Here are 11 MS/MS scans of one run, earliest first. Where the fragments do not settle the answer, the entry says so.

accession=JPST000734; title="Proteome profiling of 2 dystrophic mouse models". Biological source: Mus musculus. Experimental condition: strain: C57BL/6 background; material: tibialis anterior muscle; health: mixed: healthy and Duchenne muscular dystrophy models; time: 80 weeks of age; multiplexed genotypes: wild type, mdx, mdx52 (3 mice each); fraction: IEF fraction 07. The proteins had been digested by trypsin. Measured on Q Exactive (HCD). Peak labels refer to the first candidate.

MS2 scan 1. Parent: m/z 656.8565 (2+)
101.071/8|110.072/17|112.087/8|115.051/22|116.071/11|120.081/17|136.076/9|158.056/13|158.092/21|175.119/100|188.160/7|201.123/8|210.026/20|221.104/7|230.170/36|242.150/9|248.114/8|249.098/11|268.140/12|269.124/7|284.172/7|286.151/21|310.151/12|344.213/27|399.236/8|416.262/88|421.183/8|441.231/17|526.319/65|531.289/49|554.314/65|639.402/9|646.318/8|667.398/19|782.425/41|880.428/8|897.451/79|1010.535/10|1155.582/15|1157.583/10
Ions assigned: 101.07 (imm. Q), 112.09 (imm. R-NH3), 158.09 (y1-NH3), 175.12 (y1), 230.17 (tag ion), 242.15 (internal LQ), 286.15 (y2-NH3), 399.24 (y3-NH3), 416.26 (y3), 441.23 (b2), 526.32 (a3), 531.29 (y4), 554.31 (b3), 639.40 (a4), 646.32 (y5), 667.40 (b4), 782.43 (b5), 880.43 (b6-NH3), 897.45 (b6), 1010.54 (b7)
Best match: [+229.1629]-D[-18.0106]NLIDDLQR
Conf.: strong, 85%
Other contenders: something else - very weak, 15%
Elemental formula: C53[13C]4H94N15[15N]O19
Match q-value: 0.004

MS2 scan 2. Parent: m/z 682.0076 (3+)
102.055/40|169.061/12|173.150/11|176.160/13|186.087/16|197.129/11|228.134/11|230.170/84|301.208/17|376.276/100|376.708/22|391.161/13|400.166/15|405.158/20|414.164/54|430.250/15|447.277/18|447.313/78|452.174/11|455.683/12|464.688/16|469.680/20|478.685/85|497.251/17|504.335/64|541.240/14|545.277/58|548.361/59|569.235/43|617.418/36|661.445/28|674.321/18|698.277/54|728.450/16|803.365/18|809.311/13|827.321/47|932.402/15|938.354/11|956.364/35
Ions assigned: 102.06 (imm. E), 186.09 (internal NA), 228.13 (internal IN), 230.17 (tag ion), 301.21 (b1), 376.28 (y1), 430.25 (b2), 447.31 (y2), 545.28 (b3), 548.36 (y3), 661.45 (y4), 698.28 (b4), 809.31 (b5-H2O), 827.32 (b5), 938.35 (b6-H2O), 956.36 (b6)
Best match: [+229.1629]-AEDEEEINAELTAK[+229.1629] with an aluminium ion in place of three protons (+23.958 Da) (unlocalised)
Conf.: strong, 90%

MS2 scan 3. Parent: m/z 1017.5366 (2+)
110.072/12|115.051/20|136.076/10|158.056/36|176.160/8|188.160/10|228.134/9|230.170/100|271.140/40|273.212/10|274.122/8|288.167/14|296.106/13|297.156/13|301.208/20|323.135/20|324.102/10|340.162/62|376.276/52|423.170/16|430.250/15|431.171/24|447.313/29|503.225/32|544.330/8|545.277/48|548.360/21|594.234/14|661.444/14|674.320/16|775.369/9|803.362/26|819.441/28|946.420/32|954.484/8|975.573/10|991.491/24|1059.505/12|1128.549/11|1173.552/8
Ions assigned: 230.17 (tag ion), 273.21 (a1), 301.21 (b1), 376.28 (y1), 430.25 (b2), 447.31 (y2), 545.28 (b3), 548.36 (y3), 661.44 (y4), 674.32 (b4), 775.37 (a5), 803.36 (b5), 946.42 (b6), 975.57 (y7), 1059.51 (b7), 1173.55 (b8)
Best match: [+229.1629]-AEDEEE[+14.0157]INAELTAK[+229.1629]
Conf.: strong, 90%
Elemental formula: C81[13C]8H146N18[15N]2O33
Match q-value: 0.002

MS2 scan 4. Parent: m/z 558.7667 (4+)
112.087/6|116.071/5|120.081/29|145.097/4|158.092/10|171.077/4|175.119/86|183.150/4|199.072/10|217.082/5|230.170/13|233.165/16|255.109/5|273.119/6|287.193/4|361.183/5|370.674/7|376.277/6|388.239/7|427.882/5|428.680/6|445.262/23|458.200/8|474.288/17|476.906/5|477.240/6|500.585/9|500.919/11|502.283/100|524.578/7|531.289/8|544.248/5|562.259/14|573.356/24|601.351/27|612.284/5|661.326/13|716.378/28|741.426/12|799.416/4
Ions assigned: 112.09 (imm. R-NH3), 120.08 (imm. F), 158.09 (y1-NH3), 175.12 (y1), 199.07 (internal DT-H2O), 217.08 (internal DT), 230.17 (tag ion), 273.12 (y2-NH3), 287.19 (b1), 361.18 (y3), 388.24 (b2), 445.26 (b3), 458.20 (y4-NH3), 474.29 (a4), 502.28 (b4), 544.25 (y5-H2O), 562.26 (y5), 573.36 (a5), 601.35 (b5), 661.33 (y6), 716.38 (b6), 799.42 (b7-H2O)
Best match: [+229.1629]-GTGGVDTAAVGGVFDVSNADR and a calcium ion in place of two protons (+37.947 Da), position not fixed by the fragments
Conf.: strong, 90%

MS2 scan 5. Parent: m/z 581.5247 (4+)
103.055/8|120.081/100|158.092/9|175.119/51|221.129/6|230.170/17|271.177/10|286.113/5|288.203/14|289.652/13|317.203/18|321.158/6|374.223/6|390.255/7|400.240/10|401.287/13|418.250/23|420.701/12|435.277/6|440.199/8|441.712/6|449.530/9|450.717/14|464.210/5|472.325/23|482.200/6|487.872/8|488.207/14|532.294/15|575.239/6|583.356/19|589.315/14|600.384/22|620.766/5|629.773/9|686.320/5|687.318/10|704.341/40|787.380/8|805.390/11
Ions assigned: 120.08 (imm. F), 158.09 (y1-NH3), 175.12 (y1), 230.17 (tag ion), 271.18 (y2-NH3), 288.20 (y2), 317.20 (b1), 390.26 (a2), 400.24 (b2-H2O), 401.29 (y3), 418.25 (b2), 472.33 (y4), 532.29 (b3), 583.36 (y5-NH3), 589.32 (b4), 600.38 (y5), 620.77 (y11-H2O++), 629.77 (y11++), 686.32 (y12++), 687.32 (b5-NH3), 704.34 (b5), 787.38 (b6-H2O), 805.39 (b6)
Best match: [+229.1629]-STNGDTFLGGEDFDQALLR plus a calcium ion in place of two protons (+37.947 Da), site not determined
Conf.: strong, 90%

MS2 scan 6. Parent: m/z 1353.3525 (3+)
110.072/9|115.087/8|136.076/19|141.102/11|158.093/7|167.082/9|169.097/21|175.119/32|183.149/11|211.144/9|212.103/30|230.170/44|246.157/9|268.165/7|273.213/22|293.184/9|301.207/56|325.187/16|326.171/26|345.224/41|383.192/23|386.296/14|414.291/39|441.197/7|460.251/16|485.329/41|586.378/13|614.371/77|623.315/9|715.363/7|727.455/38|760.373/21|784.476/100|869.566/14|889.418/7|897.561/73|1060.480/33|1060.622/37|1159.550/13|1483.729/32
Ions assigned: 110.07 (imm. H), 136.08 (imm. Y), 141.10 (internal PA-CO), 158.09 (y1-NH3), 169.10 (internal PA), 175.12 (y1), 183.15 (internal PL-CO), 211.14 (internal PL), 212.10 (internal PN), 230.17 (tag ion), 246.16 (y2), 268.17 (internal PAV), 273.21 (a1), 301.21 (b1), 325.19 (internal PNI), 326.17 (internal DPL), 345.22 (y3), 383.19 (internal PAVD), 386.30 (a2), 414.29 (b2), 441.20 (internal DPLD), 460.25 (y4), 485.33 (b3), 586.38 (a4), 614.37 (b4), 623.32 (y5), 727.46 (b5), 760.37 (y6), 784.48 (b6), 869.57 (a7), 889.42 (y7), 897.56 (b7), 1060.48 (y9), 1060.62 (b8), 1159.55 (y10), 1483.73 (y13)
Best match: [+229.1629]-AIAELGIYPAVDPLDSTSRIM[+15.9949]DPNIVGNEHYDVAR via the M+1 peak
Conf.: moderate, 75%
Other contenders: [+229.1629]-AIAELGIYP[+15.9949]AVDPLDSTSRIMDPNIVGNEHYDVAR via the M+1 peak - very weak, 10%; [+229.1629]-AIAELGIYPAVDP[+15.9949]LDSTSRIMDPNIVGNEHYDVAR via the M+1 peak - very weak, 10%; [+229.1629]-AIAELGIYPAVDPLDSTSRIM[+15.9949]DPN[+0.9840]IVGNEHYDVAR - very weak, 5%

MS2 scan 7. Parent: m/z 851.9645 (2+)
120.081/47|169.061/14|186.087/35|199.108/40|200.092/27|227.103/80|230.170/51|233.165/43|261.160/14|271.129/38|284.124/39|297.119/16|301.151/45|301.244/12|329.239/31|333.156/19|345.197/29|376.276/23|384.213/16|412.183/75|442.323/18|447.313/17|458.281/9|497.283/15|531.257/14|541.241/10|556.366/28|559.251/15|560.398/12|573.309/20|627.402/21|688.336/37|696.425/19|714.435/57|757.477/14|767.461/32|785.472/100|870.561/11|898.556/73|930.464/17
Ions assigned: 120.08 (imm. F), 230.17 (tag ion), 284.12 (internal PEG), 301.24 (a1), 329.24 (b1), 333.16 (internal GQF), 412.18 (internal PEGQ), 442.32 (b2), 556.37 (b3), 559.25 (internal PEGQF), 627.40 (b4), 696.43 (b5-H2O), 714.44 (b5), 757.48 (a6), 767.46 (b6-H2O), 785.47 (b6), 870.56 (a7), 898.56 (b7)
Best match: [+229.1629]-VLNASAIPEGQFID
Conf.: very strong, 99%
Elemental formula: C74[13C]4H124N17[15N]O24
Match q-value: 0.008

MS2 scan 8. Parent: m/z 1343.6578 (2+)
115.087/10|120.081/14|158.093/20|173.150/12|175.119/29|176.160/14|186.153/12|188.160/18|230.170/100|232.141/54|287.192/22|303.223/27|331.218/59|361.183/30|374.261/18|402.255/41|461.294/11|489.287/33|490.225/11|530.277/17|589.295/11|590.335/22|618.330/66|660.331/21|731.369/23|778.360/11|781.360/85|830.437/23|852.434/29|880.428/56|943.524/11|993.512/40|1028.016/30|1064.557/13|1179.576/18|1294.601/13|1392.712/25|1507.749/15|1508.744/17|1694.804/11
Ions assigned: 120.08 (imm. F), 158.09 (y1-NH3), 175.12 (y1), 230.17 (tag ion), 232.14 (y2), 303.22 (a1), 331.22 (b1), 361.18 (y3), 374.26 (a2), 402.26 (b2), 461.29 (a3), 489.29 (b3), 490.23 (y4), 589.30 (y5), 590.34 (a4), 618.33 (b4), 660.33 (y6), 731.37 (y7), 781.36 (b5), 830.44 (y8), 852.43 (a6), 880.43 (b6), 943.52 (y9), 993.51 (b7), 1064.56 (b8), 1179.58 (b9), 1294.60 (b10), 1392.71 (y13), 1507.75 (y14), 1508.74 (y14 isotope)
Best match: [+229.1629]-TASEM[+31.9898]VLADDNFSTIVAAVEEGR
Conf.: strong, 90%
Elemental formula: C110[13C]4H185N28[15N]O43S
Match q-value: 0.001

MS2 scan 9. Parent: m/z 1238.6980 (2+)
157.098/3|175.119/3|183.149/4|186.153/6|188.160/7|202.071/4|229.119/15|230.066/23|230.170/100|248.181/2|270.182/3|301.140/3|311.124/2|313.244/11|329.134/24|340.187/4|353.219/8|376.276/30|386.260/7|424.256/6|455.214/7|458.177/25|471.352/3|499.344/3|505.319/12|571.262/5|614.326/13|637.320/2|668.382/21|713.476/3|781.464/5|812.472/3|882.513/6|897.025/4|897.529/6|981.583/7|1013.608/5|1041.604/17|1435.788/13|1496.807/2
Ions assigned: 230.17 (tag ion), 340.19 (internal PIE), 376.28 (y1), 455.21 (internal PIED), 505.32 (y2), 668.38 (y3), 781.46 (y4), 882.51 (y5), 981.58 (y6), 1013.61 (a6), 1041.60 (b6), 1435.79 (y10)
Best match: [+229.1629]-EVELLK[+100.0160]PIEDVTIYEK[+229.1629]
Conf.: very weak, 35%
Other contenders: something else - moderate, 65%

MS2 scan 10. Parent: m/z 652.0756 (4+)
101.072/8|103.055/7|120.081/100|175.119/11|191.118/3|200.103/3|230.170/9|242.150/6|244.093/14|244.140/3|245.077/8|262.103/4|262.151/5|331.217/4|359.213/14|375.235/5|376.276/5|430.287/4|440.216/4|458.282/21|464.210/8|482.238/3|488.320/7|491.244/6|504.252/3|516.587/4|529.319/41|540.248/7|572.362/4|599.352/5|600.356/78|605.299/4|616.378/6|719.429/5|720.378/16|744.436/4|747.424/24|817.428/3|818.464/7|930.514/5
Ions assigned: 101.07 (imm. Q), 120.08 (imm. F), 175.12 (y1), 200.10 (internal AQ), 230.17 (tag ion), 242.15 (internal QL), 244.14 (y2-H2O), 262.15 (y2), 331.22 (a1), 359.21 (b1), 375.24 (y3), 430.29 (a2), 458.28 (b2), 488.32 (y4), 529.32 (b3), 572.36 (a4), 599.35 (y5-NH3), 600.36 (b4), 616.38 (y5), 719.43 (a5), 744.44 (y6), 747.42 (b5), 818.46 (b6)
Best match: [+229.1629]-EVAAFAQFGSDLDAATQQLLSR + a calcium ion in place of two protons (+37.947 Da) (site open)
Conf.: strong, 90%

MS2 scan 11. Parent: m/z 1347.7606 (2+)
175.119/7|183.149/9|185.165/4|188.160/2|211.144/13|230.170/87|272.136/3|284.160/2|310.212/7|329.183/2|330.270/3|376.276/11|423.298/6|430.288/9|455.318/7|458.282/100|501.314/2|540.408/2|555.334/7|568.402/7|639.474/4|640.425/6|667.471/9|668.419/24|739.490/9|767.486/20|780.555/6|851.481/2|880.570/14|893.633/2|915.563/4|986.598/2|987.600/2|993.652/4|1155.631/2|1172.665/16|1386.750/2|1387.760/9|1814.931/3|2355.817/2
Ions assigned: 175.12 (y1), 183.15 (internal PL-CO), 211.14 (internal PL), 230.17 (tag ion), 272.14 (y2-NH3), 310.21 (internal PLV), 423.30 (internal PLVI), 430.29 (a1), 458.28 (b1), 501.31 (y4), 555.33 (b2), 640.43 (a3), 668.42 (b3), 739.49 (a4), 767.49 (b4), 880.57 (b5), 915.56 (y8), 986.60 (y9), 987.60 (y9 isotope), 993.65 (b6), 1155.63 (y11-NH3), 1172.67 (y11), 1386.75 (y13)
Best match: [+229.1629]-K[+100.0160]PLVIIAEDVDGEALSTLVLNR
Conf.: strong, 90%
Elemental formula: C117[13C]4H205N28[15N]O39
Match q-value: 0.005